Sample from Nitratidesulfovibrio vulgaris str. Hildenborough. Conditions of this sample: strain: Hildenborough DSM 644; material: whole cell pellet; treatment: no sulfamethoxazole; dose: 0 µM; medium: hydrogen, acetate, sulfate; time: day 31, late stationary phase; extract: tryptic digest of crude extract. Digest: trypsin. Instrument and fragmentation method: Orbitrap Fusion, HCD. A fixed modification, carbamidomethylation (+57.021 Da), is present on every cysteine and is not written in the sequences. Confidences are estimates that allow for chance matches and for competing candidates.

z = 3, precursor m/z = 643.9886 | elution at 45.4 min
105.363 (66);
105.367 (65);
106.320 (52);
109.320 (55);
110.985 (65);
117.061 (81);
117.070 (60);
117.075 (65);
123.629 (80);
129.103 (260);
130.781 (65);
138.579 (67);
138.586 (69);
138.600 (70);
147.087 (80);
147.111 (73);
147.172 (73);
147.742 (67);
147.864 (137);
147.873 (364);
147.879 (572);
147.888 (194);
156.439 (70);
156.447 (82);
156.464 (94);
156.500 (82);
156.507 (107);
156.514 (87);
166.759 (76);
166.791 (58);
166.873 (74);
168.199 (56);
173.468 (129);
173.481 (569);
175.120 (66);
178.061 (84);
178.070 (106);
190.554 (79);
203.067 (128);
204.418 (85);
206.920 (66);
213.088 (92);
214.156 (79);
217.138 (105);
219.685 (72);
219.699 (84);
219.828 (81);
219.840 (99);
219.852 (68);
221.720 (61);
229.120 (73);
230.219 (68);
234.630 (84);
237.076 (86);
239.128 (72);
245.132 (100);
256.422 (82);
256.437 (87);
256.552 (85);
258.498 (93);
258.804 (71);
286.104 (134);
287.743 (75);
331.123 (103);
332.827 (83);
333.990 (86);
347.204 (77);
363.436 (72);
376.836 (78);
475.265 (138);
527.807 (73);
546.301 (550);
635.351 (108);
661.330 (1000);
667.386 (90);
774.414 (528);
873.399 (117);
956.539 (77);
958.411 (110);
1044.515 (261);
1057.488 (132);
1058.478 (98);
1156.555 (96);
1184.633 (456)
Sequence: SDTADGAKPDVVIDAQATR [almost certain, 99%]
Formula: C79H132N24O32; Matched intensity: 32%; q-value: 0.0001; Protein: Sec-independent protein translocase protein TatB homolog (tatB, Q72D87); Position in protein: 92-110
Annotated peaks: 138.586 (y2^2), 175.120 (y1), 203.067 (b2), 286.104 (b3-H2O), 347.204 (y3), 475.265 (y4), 546.301 (y5), 661.330 (y6), 774.414 (y7), 958.411 (b10), 1057.488 (b11), 1156.555 (b12), 1184.633 (y11)